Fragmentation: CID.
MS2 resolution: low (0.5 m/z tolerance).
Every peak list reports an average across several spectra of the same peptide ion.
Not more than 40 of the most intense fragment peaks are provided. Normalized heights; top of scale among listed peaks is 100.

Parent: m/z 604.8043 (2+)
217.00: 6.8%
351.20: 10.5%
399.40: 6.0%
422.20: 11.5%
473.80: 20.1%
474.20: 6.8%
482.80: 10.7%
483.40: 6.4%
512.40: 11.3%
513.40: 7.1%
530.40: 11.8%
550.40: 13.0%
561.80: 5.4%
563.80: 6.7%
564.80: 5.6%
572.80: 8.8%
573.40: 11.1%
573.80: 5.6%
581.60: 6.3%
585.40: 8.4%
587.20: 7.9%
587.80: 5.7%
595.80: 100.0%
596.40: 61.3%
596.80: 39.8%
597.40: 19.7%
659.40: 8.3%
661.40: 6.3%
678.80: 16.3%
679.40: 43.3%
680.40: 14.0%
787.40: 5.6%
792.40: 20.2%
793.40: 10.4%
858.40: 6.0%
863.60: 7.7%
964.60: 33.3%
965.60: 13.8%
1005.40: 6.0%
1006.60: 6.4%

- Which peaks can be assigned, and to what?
  y3 (351.20); b4-H2O (399.40); y4 (422.20); y9-H2O++ (473.80); y9++ (482.80); b5-H2O (512.40); b5 (530.40); y5 (550.40); p-H2O++ (595.80); b6 (659.40); y6-H2O (661.40); y6 (679.40); y6 M+1 (680.40); b7 (787.40); y7 (792.40); y7 M+1 (793.40); b8 (858.40); y8 (863.60); y9 (964.60); y9 M+1 (965.60); b9 (1005.40)

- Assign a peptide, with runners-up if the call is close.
  IMTAIEQAM(ox)GK
ID confidence: almost certain, 99%